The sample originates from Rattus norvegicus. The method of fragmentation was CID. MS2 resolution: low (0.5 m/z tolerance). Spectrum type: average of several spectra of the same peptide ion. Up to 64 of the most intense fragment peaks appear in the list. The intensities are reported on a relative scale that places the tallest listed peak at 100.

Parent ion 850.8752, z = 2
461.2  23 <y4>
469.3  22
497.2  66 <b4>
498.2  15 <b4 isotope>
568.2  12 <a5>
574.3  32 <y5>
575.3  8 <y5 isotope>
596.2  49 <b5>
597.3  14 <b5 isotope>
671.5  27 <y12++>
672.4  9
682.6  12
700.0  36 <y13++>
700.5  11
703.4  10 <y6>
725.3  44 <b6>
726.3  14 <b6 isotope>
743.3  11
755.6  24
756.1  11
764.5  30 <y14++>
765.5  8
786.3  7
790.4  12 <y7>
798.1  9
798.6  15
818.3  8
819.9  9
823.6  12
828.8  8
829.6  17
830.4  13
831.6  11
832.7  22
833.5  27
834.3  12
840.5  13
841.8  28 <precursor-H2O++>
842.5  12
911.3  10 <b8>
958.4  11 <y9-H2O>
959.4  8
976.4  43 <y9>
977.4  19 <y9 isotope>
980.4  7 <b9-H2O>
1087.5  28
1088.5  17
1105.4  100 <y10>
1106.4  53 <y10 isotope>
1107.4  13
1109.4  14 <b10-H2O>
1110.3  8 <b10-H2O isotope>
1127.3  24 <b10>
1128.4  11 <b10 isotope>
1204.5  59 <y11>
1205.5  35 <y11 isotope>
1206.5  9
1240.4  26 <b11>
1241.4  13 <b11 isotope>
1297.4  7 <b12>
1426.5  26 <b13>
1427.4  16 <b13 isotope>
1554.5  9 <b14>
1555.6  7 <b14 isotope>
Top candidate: [Acetyl]-MEGHVEEGSELGEQK
ID confidence: 99%
Modified residues: acetylation on the N-terminus | Formula: C69H109N19O29S | Share of listed intensity explained: 71% | Source protein: Sodium/glucose cotransporter 2 (Slc5a2, P53792) | Residues: 1-15 | Order not fixed by the main ion series: E7-G8